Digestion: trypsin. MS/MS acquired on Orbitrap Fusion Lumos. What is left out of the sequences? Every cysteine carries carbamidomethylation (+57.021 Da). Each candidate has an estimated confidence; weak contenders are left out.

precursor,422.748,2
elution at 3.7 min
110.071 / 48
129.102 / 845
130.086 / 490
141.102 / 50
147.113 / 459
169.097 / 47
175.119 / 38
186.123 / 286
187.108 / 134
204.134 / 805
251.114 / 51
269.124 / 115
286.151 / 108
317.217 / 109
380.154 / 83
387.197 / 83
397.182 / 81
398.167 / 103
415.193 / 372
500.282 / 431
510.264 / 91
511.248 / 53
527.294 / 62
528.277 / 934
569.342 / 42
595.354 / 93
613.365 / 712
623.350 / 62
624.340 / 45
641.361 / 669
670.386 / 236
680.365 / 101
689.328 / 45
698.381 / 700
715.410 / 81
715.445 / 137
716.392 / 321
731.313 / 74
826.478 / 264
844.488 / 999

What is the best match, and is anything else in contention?
ERELLGK
Confidence in the match: very strong, 99%

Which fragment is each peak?
* 147.113 = y1+
* 204.134 = y2+
* 317.217 = y3+
* 715.445 = y6+
* 286.151 = b2+
* 415.193 = b3+
* 528.277 = b4+
* 641.361 = b5+
* 698.381 = b6+
* 129.102 = y1-H2O+
* 130.086 = y1-NH3+
* 186.123 = y2-H2O+
* 187.108 = y2-NH3+
* 269.124 = b2-NH3+
* 397.182 = b3-H2O+
* 398.167 = b3-NH3+
* 510.264 = b4-H2O+
* 511.248 = b4-NH3+
* 623.350 = b5-H2O+
* 624.340 = b5-NH3+
* 680.365 = b6-H2O+
* 387.197 = a3+
* 500.282 = a4+
* 613.365 = a5+
* 670.386 = a6+
* 844.488 = prec+